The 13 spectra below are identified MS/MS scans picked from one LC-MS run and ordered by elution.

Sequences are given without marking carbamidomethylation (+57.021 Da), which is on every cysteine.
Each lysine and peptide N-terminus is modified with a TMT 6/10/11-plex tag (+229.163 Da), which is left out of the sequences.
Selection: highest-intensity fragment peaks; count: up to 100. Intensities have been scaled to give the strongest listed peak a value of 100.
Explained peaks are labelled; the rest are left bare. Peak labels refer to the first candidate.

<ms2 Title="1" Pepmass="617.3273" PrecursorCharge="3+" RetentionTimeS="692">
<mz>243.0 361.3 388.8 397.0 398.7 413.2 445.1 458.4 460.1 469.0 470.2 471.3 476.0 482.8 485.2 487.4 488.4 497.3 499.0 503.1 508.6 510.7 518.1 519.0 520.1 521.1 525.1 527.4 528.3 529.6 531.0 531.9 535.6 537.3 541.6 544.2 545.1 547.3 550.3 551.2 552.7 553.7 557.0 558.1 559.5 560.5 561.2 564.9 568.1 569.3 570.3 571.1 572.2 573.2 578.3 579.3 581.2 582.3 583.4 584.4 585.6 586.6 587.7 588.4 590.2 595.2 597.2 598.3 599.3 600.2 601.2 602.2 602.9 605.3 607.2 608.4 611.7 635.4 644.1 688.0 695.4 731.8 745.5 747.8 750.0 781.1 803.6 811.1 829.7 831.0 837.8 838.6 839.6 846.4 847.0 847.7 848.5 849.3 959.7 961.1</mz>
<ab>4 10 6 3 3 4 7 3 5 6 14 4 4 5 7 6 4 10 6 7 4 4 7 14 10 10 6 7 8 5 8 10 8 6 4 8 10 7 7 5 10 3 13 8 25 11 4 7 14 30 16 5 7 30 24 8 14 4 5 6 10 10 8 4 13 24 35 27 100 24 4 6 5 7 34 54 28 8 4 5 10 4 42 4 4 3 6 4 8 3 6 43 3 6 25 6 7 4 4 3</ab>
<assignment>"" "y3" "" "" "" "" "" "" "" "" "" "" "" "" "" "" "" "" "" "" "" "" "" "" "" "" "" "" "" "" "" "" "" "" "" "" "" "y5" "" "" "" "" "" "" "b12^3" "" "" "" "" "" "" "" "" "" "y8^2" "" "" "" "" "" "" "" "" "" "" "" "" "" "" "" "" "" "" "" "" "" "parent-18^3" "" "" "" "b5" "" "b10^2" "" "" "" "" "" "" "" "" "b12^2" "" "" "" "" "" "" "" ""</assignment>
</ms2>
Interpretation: VGHGDKNHADADR
Match probability: 0.95
PTMs: only the fixed ones
Formula: C71[13C]8H126N24[15N]2O25
Mass error: +0.2 ppm
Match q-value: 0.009
Stretches of unproven order: V1-D5, K6-H8, A9-D10, A11-D12

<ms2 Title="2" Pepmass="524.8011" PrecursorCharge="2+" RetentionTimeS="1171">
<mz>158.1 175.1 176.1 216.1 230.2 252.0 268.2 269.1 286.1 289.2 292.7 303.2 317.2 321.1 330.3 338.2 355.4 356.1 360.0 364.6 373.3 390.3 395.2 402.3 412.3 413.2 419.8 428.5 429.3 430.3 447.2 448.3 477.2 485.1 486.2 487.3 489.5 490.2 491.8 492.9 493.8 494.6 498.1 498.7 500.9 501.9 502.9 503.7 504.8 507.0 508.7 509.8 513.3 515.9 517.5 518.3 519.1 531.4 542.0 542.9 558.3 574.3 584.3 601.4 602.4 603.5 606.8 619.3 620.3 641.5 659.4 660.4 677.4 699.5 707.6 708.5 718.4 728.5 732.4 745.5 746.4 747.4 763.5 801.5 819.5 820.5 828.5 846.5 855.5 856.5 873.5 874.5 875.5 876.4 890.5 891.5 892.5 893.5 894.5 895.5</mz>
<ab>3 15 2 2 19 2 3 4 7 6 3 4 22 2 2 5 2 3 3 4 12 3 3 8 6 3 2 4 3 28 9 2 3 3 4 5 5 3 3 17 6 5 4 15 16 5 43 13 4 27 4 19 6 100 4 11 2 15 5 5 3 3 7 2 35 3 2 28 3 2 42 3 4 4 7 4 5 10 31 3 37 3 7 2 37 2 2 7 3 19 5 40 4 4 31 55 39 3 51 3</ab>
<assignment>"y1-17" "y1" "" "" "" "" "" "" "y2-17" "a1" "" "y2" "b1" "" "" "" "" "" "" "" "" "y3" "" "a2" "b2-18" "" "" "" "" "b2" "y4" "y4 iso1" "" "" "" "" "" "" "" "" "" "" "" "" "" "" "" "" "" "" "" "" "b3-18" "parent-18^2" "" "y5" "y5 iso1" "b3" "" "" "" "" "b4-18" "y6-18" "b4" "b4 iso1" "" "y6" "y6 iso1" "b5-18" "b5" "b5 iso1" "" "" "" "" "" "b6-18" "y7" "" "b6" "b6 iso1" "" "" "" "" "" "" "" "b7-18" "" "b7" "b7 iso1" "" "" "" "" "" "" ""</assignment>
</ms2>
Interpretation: SLTAGSQR
Match probability: 0.99
PTMs: only the fixed ones
Formula: C40[13C]4H78N13[15N]O15
Mass error: +0.1 ppm
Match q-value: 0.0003
Stretches of unproven order: none

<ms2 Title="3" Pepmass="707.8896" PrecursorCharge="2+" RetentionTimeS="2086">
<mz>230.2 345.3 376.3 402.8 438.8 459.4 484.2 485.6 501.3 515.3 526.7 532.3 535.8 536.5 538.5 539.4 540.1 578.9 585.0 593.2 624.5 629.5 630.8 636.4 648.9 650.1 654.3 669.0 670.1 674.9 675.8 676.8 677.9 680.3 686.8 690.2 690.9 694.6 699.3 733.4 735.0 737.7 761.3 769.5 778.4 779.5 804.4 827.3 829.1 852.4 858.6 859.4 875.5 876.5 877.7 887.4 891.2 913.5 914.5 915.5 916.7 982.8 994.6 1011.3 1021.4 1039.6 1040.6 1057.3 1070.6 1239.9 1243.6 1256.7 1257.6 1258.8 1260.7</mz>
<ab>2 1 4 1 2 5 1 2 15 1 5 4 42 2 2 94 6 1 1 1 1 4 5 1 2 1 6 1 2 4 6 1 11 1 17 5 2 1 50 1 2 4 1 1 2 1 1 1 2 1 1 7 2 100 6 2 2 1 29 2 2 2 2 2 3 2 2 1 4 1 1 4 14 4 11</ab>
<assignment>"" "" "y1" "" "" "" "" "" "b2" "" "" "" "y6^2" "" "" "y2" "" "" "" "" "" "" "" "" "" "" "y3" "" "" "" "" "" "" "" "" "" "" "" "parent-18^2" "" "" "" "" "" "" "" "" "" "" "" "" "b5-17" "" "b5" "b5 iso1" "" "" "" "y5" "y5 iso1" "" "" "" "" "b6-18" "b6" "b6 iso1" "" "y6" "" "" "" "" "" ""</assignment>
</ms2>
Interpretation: DRPYDYK
Match probability: 0.95
PTMs: only the fixed ones
Formula: C59[13C]8H101N13[15N]2O18
Mass error: -0.8 ppm
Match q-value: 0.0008
Stretches of unproven order: P3-Y4

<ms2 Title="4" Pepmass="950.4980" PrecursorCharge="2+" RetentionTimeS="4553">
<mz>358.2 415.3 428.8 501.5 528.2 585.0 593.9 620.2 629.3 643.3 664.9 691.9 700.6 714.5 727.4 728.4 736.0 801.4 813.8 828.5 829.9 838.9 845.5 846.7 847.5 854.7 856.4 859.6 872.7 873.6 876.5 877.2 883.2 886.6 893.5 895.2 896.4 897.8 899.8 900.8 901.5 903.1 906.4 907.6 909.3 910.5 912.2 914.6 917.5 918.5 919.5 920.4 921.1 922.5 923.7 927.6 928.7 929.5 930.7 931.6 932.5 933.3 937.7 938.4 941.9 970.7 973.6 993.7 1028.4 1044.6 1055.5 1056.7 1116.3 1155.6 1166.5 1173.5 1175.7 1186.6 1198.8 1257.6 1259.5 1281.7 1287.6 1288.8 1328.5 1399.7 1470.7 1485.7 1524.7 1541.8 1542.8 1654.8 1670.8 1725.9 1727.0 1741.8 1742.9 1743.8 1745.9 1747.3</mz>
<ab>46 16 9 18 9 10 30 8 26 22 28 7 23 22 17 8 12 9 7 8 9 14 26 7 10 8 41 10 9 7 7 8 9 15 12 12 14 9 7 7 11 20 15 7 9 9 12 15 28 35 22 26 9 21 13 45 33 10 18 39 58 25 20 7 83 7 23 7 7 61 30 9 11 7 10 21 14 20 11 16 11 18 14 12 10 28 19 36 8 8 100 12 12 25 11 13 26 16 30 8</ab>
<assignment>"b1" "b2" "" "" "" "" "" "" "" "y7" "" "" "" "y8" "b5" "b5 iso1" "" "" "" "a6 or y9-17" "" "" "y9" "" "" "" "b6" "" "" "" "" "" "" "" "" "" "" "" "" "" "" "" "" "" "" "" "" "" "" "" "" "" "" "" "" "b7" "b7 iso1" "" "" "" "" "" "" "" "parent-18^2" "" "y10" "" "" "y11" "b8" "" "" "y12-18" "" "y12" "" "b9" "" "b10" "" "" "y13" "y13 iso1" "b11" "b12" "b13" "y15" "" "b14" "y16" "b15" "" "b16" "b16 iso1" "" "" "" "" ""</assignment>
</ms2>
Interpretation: QGPTNEAQMAAAAALAR
Match probability: 0.99
PTMs: only the fixed ones
Formula: C76[13C]4H135N24[15N]O26S
Mass error: -1.1 ppm
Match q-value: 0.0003
Stretches of unproven order: P3-T4

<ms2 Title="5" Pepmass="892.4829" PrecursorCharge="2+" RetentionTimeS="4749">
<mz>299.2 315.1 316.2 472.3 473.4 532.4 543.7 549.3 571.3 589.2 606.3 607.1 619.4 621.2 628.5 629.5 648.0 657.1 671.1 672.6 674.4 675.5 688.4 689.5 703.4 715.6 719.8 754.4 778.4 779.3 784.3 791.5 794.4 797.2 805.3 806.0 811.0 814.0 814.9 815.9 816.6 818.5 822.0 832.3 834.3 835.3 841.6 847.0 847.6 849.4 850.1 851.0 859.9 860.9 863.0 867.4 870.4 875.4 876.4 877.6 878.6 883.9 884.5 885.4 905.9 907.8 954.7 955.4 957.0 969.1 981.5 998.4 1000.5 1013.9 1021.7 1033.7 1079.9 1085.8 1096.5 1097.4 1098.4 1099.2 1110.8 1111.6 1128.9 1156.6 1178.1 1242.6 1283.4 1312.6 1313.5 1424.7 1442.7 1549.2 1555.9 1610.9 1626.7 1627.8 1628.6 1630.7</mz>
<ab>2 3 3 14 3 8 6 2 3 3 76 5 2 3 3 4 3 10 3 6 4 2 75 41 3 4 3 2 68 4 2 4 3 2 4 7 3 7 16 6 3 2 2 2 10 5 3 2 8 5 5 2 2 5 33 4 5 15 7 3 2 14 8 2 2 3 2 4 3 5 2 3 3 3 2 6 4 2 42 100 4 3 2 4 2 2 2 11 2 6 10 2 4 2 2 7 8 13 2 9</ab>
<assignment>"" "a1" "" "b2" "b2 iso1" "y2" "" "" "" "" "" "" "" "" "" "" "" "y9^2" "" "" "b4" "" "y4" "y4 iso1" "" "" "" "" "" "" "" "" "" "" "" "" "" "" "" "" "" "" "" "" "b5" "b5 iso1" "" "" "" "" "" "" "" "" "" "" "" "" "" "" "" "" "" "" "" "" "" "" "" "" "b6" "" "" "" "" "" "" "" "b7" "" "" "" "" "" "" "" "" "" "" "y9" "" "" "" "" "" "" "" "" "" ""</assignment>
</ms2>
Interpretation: LEAMCFDGVKR
Match probability: 0.99
PTMs: only the fixed ones
Formula: C72[13C]8H132N18[15N]2O21S2
Mass error: -0.8 ppm
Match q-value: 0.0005
Stretches of unproven order: L1-E2, A3-M4, G8-V9, K10-R11

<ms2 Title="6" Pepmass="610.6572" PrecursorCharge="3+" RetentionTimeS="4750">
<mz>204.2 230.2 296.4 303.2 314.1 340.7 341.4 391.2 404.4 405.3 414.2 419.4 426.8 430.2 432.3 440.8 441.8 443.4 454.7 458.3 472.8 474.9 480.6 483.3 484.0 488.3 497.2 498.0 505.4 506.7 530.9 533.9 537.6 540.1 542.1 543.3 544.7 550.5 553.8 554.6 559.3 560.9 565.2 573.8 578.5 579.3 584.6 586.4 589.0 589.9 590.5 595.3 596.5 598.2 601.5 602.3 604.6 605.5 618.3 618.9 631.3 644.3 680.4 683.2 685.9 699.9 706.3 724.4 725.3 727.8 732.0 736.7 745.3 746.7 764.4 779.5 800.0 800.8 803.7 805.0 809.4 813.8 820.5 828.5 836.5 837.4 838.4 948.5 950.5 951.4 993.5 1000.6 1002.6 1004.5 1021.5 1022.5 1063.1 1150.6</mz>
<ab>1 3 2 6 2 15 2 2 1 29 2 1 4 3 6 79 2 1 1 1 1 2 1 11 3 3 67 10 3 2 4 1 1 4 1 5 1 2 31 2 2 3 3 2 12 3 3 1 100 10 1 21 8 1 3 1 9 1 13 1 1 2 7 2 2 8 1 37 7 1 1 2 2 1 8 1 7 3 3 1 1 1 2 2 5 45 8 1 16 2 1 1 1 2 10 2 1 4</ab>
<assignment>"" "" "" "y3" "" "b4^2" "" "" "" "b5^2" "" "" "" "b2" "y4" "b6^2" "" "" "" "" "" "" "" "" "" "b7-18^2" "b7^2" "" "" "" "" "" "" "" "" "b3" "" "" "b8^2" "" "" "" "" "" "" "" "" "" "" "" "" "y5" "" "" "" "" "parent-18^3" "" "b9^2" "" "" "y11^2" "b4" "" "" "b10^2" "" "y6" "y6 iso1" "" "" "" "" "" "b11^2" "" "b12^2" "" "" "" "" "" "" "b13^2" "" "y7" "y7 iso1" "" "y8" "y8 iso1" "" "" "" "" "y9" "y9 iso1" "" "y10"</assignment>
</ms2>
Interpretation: EALHEALLEYEAGR
Match probability: 0.99
PTMs: only the fixed ones
Formula: C78[13C]4H129N20[15N]O26
Mass error: -1.3 ppm
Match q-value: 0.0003
Stretches of unproven order: E1-A2

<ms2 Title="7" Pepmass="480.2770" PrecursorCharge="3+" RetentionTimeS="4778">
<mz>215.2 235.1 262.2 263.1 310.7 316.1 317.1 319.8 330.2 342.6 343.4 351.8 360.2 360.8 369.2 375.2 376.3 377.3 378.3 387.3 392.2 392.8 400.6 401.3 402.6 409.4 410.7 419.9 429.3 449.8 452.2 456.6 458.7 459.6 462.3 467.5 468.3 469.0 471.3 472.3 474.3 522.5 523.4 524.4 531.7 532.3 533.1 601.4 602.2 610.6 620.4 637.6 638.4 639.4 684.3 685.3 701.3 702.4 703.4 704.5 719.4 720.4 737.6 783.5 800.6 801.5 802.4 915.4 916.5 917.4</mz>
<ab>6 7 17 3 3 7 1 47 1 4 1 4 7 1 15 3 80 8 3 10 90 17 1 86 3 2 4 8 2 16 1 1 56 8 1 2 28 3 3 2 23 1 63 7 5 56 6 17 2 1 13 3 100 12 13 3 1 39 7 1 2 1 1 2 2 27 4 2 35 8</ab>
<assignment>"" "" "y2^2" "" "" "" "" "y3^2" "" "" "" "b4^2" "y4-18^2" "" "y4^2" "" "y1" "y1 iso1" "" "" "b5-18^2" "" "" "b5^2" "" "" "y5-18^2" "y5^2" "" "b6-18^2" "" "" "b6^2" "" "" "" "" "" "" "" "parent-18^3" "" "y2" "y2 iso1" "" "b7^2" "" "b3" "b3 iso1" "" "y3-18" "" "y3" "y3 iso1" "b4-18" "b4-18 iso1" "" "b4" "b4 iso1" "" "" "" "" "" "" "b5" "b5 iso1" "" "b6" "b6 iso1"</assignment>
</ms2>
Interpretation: ELETVDFK
Match probability: 0.99
PTMs: only the fixed ones
Formula: C60[13C]8H109N11[15N]2O20
Mass error: -2.0 ppm
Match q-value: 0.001
Stretches of unproven order: E1-E3

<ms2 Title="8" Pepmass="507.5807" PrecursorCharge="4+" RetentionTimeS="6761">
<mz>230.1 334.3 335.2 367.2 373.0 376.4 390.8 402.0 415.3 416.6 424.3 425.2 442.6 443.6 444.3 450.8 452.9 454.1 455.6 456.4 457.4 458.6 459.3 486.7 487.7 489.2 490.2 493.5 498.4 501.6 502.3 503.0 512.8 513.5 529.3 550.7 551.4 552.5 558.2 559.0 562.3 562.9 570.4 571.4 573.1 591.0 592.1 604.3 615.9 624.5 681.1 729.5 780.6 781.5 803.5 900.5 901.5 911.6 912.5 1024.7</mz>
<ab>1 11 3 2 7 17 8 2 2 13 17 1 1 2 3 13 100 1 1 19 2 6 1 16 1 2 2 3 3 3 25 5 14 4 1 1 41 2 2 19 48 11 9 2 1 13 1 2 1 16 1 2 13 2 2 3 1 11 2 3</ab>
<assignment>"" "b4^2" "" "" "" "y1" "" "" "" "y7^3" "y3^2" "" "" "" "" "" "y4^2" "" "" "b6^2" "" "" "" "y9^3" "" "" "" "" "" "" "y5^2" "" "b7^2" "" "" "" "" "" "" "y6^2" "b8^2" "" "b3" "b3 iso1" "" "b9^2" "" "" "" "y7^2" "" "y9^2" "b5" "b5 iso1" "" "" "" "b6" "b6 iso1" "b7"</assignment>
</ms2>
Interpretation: VQIPIMLVGNKK
Match probability: 0.99
PTMs: only the fixed ones
Formula: C85[13C]12H170N19[15N]3O21S
Mass error: -0.4 ppm
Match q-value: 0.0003
Stretches of unproven order: V1-I3, N10-K11

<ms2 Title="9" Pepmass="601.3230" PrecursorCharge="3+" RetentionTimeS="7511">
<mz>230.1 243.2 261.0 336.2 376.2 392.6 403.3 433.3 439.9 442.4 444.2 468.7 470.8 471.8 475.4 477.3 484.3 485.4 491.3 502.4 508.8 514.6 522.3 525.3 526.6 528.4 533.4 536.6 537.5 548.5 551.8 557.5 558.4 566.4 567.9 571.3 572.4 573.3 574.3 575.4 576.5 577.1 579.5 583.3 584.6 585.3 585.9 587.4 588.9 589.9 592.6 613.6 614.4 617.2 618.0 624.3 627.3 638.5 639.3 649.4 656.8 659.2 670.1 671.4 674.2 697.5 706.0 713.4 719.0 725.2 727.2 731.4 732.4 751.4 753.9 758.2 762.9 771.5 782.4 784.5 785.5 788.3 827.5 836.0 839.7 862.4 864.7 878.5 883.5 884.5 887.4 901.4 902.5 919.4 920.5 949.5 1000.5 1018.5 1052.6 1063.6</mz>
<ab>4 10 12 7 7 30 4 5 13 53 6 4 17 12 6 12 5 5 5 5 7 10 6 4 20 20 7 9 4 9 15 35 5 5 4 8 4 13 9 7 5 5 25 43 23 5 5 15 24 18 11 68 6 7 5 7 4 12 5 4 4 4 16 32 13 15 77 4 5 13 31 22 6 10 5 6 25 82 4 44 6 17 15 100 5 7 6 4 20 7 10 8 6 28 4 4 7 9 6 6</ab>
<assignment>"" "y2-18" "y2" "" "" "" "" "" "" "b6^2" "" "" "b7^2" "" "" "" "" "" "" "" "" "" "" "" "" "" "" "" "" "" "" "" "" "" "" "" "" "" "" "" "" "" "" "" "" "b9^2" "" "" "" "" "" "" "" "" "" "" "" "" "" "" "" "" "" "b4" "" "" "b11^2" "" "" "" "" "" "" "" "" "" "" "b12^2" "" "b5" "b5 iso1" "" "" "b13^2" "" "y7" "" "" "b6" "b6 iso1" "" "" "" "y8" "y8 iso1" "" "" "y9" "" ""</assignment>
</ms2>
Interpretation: VNEVIVGNDQLMEI
Match probability: 0.90
PTMs: only the fixed ones
Formula: C75[13C]4H133N18[15N]O26S
Mass error: -1.3 ppm
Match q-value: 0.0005
Stretches of unproven order: V1-V4, N8-D9, Q10-L11

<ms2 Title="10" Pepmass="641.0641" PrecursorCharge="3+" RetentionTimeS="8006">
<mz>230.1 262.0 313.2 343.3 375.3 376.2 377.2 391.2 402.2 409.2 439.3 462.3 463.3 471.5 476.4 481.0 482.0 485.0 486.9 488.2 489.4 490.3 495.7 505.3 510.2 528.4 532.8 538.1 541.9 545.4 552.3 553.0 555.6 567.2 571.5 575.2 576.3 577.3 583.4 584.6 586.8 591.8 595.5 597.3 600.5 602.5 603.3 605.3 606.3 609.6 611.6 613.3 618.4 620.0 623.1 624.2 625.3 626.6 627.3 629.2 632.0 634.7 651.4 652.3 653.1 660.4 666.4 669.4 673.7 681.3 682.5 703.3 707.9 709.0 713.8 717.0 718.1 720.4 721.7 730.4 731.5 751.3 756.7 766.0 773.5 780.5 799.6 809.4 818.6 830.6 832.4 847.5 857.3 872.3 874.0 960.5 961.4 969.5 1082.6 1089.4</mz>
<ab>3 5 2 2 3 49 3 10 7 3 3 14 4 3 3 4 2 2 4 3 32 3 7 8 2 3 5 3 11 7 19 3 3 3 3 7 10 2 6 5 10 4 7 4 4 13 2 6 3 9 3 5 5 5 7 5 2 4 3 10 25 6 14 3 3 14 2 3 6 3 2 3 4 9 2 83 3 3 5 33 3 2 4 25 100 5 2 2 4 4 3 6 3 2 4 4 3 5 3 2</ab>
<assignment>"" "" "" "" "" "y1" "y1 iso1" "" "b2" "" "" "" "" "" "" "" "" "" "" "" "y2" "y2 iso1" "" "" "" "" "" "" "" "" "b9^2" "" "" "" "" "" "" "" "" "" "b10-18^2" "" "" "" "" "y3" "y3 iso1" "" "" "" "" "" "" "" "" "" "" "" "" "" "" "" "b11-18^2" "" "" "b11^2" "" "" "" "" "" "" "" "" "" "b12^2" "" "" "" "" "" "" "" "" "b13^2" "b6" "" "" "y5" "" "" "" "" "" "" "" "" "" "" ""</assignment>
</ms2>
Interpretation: ATPPPSPLLSELLK
Match probability: 0.90
PTMs: only the fixed ones
Formula: C84[13C]8H155N17[15N]2O24
Mass error: +0.2 ppm
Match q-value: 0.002
Stretches of unproven order: A1-T2, P3-S6, P7-L9, S10-E11

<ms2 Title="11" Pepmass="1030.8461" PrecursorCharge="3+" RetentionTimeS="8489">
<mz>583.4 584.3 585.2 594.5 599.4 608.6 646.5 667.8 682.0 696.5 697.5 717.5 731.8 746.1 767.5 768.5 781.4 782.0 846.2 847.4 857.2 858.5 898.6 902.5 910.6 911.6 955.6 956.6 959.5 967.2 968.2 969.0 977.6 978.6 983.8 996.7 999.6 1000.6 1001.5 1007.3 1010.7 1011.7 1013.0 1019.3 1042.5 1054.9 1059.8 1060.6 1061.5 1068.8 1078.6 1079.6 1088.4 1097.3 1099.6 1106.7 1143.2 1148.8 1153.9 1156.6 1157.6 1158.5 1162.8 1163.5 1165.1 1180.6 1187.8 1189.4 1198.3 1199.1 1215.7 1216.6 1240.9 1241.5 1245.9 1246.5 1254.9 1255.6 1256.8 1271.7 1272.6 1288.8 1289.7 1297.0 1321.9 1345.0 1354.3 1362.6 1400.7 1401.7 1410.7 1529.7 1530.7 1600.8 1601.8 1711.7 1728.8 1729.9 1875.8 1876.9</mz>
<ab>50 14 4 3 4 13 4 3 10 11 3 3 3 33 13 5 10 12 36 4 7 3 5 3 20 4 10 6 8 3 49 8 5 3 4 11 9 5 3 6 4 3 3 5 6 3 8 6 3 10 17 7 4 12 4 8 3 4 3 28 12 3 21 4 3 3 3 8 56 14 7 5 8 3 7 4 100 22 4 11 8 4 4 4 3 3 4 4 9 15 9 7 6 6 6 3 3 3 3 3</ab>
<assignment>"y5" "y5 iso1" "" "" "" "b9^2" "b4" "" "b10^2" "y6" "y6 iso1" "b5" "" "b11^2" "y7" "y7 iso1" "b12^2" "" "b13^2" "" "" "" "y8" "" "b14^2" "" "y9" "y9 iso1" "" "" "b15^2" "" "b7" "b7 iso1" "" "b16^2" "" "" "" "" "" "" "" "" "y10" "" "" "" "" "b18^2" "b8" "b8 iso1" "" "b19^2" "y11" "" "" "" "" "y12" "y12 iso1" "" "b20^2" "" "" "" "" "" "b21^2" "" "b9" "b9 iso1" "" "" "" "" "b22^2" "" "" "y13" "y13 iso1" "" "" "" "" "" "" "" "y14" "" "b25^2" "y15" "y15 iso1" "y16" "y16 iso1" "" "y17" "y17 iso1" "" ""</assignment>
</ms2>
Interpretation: VGLFAEMTHFQAEEDGGSGMALPTLPR
Match probability: 0.99
PTMs: only the fixed ones
Formula: C133[13C]4H213N34[15N]O42S2
Mass error: +0.4 ppm
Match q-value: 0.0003
Stretches of unproven order: V1-F4, E6-M7, P23-L25, P26-R27

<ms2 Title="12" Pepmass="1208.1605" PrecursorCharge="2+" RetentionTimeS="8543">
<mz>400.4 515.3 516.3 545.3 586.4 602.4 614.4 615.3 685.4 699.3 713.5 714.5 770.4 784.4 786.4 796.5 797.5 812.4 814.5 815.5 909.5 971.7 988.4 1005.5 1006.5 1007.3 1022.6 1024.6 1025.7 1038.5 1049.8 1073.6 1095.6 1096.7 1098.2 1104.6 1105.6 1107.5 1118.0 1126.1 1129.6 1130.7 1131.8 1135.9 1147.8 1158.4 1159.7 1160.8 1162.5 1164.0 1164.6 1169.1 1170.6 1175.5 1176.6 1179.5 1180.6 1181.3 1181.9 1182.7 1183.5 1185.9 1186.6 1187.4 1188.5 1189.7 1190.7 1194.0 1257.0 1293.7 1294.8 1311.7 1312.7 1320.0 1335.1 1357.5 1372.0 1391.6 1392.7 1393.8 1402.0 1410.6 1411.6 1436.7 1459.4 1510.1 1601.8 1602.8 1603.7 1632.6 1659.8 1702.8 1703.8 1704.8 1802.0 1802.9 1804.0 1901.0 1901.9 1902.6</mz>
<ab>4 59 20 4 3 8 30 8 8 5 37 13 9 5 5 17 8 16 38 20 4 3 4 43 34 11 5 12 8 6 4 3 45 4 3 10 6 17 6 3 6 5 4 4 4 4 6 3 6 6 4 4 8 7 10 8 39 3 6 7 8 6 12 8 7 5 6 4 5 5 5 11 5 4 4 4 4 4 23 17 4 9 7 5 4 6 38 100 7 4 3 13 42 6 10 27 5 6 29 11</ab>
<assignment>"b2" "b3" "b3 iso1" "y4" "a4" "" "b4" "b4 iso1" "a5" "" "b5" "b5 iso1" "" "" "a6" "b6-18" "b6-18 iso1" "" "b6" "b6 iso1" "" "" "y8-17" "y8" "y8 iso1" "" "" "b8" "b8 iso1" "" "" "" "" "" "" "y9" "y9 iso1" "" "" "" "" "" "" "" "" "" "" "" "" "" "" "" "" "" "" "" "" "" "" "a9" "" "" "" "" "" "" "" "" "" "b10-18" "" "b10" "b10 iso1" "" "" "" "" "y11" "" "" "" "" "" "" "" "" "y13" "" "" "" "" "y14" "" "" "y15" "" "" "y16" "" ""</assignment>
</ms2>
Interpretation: VADVVTPLWTVPYAEQLER
Match probability: 0.99
PTMs: only the fixed ones
Formula: C109[13C]4H176N25[15N]O32
Mass error: +0.7 ppm
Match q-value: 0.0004
Stretches of unproven order: V1-A2, P7-L8, W9-T10, P12-E15, Q16-R19

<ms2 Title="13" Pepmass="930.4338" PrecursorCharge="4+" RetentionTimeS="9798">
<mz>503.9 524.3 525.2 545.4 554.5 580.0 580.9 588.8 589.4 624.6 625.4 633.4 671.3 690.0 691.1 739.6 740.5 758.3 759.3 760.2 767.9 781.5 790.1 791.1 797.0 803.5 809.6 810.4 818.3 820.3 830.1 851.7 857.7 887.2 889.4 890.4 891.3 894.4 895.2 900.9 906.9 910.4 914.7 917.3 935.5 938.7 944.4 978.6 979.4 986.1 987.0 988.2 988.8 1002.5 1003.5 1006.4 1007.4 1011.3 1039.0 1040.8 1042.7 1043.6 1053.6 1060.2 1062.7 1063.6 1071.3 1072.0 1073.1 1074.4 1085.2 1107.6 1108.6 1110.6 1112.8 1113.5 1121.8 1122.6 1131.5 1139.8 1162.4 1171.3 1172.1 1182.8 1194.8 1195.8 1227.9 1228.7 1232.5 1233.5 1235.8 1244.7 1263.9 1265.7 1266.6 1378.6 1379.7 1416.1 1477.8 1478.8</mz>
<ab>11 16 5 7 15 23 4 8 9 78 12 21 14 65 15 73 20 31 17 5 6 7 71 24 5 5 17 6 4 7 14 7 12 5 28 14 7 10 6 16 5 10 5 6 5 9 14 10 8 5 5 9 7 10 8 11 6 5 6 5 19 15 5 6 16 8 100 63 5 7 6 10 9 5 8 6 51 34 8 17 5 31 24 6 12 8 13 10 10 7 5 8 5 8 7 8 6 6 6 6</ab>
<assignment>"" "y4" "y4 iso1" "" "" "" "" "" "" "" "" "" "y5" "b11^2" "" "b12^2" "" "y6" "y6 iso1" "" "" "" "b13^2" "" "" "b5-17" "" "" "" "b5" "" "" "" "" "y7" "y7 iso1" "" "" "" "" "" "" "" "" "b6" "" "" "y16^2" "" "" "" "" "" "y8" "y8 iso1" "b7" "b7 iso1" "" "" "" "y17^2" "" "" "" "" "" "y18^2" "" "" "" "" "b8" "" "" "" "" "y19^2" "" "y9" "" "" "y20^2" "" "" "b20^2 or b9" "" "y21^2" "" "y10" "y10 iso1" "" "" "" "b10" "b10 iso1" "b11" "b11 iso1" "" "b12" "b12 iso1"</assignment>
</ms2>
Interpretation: SNLFEDATSALVTGQSYENMVTEIMSM(ox)GYER
Match probability: 0.98
PTMs: oxidation on M27
Formula: C155[13C]4H249N38[15N]O57S3
Mass error: +0.3 ppm
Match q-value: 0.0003
Stretches of unproven order: S1-E5, S9-A10, S16-V21, G28-R31

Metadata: The analysed material came from Homo sapiens. Peptides were produced with trypsin as the protease. Acquisition: CID on Orbitrap Fusion Lumos. MS2 resolution: low (0.5 m/z tolerance).